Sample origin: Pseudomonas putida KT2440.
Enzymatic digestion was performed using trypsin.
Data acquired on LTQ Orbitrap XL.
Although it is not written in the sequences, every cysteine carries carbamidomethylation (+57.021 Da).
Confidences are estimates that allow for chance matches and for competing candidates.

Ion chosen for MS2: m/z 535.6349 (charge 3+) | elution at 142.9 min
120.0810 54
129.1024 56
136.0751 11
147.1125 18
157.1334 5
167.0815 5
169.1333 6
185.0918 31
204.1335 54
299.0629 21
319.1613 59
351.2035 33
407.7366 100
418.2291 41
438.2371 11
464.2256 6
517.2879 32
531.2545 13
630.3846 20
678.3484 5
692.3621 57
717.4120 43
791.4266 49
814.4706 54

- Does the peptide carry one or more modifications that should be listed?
  Yes. Modification entry: deamidation on N13.

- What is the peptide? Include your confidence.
  KYEITGVPSLVVN(deam)GK [confident, 99%]

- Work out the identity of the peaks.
  147.1125 y1; 204.1335 y2; 319.1613 y3; 418.2291 y4; 630.3846 y6; 717.4120 y7; 814.4706 y8; 407.7366 y8²⁺; 692.3621 b6; 791.4266 b7; 129.1024 y1-H2O; 167.0815 int PS-H2O; 185.0918 int PS; 136.0751 immonium Y